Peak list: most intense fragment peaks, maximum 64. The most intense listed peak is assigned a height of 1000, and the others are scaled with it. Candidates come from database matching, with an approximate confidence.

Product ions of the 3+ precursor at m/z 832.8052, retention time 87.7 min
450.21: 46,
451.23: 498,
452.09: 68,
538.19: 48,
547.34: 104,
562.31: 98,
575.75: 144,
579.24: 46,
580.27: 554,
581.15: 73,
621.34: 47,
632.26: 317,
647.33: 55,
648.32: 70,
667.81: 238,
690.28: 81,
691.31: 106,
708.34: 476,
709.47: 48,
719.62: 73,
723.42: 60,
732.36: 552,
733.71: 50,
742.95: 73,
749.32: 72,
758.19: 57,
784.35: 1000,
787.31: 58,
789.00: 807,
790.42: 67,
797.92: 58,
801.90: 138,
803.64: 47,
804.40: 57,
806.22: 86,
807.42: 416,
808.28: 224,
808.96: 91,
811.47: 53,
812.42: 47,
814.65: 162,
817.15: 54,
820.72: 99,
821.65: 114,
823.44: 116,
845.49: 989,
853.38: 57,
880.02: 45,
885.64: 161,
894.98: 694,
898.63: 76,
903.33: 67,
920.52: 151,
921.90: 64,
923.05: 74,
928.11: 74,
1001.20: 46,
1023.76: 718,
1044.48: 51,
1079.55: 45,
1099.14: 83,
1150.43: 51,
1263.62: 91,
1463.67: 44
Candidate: [TMTpro]-ALC[Carbamidomethyl]TSGGQALAELIVQEK[TMTpro] - near certain
Monoisotopic mass: 2495.3915 Da; Precursor error: +0.9 ppm; Share of listed intensity explained: 69%; Bonds covered: 11 of 17; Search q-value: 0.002; Protein: Myosin-binding protein C, cardiac-type (MYBPC3, Q14896); Position in protein: 526-543; Protein's organism: Homo sapiens; Precursor neutral mass: 2495.394 Da; Order not fixed by the main ion series: A1-G6, G7-Q8
Assigned peaks:
ion	m/z
b14++	845.49
b13++	789.00
b17++	1023.76
b15++	894.98
y2+	580.27
b12++ or b4-H2O+	732.36
y1+	451.23
y3+	708.34
y4+	807.42
b10++	632.26
b11++	667.81
y4+ isotope	808.28
y5+	920.52
b9++	575.75
y12++	801.90
y13-H2O++	821.65
y3-NH3+	691.31
y2-H2O+	562.31
b10+	1263.62
y3-H2O+	690.28
y2+ isotope	581.15
y1+ isotope	452.09
y4-NH3+	790.42
b12-H2O++	723.42
b9+	1150.43
a3+	621.34
b8+	1079.55
b12+	1463.67

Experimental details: The analysed material came from Homo sapiens. Peptides were produced with trypsin as the protease. Mass spectrometer: Orbitrap Fusion Lumos. Fragmentation method: CID. Fragment m/z values are accurate only to about 0.5.